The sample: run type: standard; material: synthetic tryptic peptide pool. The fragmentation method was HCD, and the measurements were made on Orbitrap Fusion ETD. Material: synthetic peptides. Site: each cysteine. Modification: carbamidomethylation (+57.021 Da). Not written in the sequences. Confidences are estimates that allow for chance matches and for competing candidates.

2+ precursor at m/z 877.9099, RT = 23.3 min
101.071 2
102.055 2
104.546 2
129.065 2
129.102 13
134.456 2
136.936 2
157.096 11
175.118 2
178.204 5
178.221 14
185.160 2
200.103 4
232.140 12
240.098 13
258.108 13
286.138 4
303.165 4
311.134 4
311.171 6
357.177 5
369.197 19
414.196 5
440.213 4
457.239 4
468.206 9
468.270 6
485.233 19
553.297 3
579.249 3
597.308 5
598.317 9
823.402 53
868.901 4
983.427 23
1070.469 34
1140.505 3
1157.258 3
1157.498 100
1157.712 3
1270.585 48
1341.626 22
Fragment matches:
175.118,y1
232.140,y2
369.197,y3
468.270,y4
597.308,y5
823.402,y7
983.427,y8
1070.469,y9
1157.498,y10
579.249,y10++
1270.585,y11
1341.626,y12
157.096,b2
286.138,b3
414.196,b4
485.233,b5
598.317,b6
468.206,b5-NH3
1140.505,b11-H2O
129.102,a2
457.239,a5
868.901,precursor-H2O++
200.103,QA internal
240.098,EQ-H2O internal
258.108,EQ internal
357.177,VEQ internal
101.071,imm. Q
102.055,imm. E
ID: GVEQAISSCPEEVHGR (confidence 99%)
Modifications: only the fixed ones; Chemical formula: C71H115N23O27S; Calculated mass: 1753.8053 Da; Cleavages seen: 13 of 15; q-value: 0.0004